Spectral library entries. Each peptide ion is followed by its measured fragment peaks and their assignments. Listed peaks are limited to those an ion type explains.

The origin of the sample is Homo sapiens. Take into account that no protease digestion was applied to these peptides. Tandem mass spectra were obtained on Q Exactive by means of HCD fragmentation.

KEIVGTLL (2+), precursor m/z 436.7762
72.081 11 "V immonium"
74.061 2 "T immonium"
84.081 12 "K-NH3 immonium"
86.097 100 "L/I immonium"
102.055 3 "E immonium"
132.102 51 "y1+"
141.065 2 "internal GT-H2O"
159.076 3 "internal GT"
215.138 2 "internal TL"
240.135 2 "b2-H2O+"
243.135 1 "internal EI"
245.186 10 "y2+"
258.145 3 "b2+"
305.682 1 "b6-H2O++"
353.217 2 "b3-H2O+"
371.229 6 "b3+"
470.297 4 "b4+"
484.315 1 "y5-H2O+"
527.317 3 "b5+"
610.355 17 "b6-H2O+"
628.365 19 "b6+"
713.457 3 "a7+"
723.438 6 "b7-H2O+"
741.450 12 "b7+"
Match confidence: strong, 95%

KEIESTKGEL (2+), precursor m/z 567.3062
84.045 6 "E-H2O immonium"
84.081 100 "K-NH3 immonium"
86.097 24 "L/I immonium"
101.108 14 "a1+"
102.055 8 "E immonium"
132.102 15 "y1+"
159.076 7 "internal GE-CO"
187.071 24 "internal GE"
217.082 5 "internal ES"
230.150 7 "a2+"
240.134 48 "b2-H2O+"
241.119 11 "b2-NH3+"
243.134 19 "y2-H2O+"
258.145 15 "b2+"
353.219 6 "b3-H2O+"
371.228 17 "b3+"
428.233 5 "b8-H2O++"
493.246 11 "b9-NH3++"
500.270 10 "b4+"
501.759 32 "b9++"
547.309 11 "y5+"
558.305 19 "precursor-H2O++"
558.795 40 "precursor-NH3++"
616.334 6 "y6-H2O+"
634.340 25 "y6+"
670.339 6 "b6-H2O+"
688.349 11 "b6+"
745.372 18 "y7-H2O+"
763.383 27 "y7+"
816.446 19 "b7+"
873.473 5 "b8+"
876.467 47 "y8+"
987.504 7 "y9-H2O+"
1005.511 36 "y9+"
Match confidence: very strong, 99%

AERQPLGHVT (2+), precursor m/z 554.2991
86.098 10 "L/I immonium"
102.057 2 "y1-H2O+"
110.073 23 "H immonium"
167.093 4 "internal GH-CO"
173.092 2 "a2+"
195.088 3 "internal GH"
201.087 2 "b2+"
201.123 2 "y2-H2O+"
219.134 5 "y2+"
237.134 3 "internal HV"
294.155 2 "internal GHV"
356.193 3 "y3+"
357.188 3 "b3+"
413.215 3 "y4+"
436.230 3 "b8-H2O++"
445.236 100 "b8++"
454.259 2 "y8++"
485.245 5 "b4+"
485.764 1 "b9-H2O++"
486.259 3 "b9-NH3++"
494.770 31 "b9++"
545.295 15 "precursor-H2O++"
623.352 3 "y6+"
667.388 3 "a6+"
678.357 3 "b6-NH3+"
695.382 10 "b6+"
752.404 25 "b7+"
889.463 18 "b8+"
Match confidence: very strong, 99%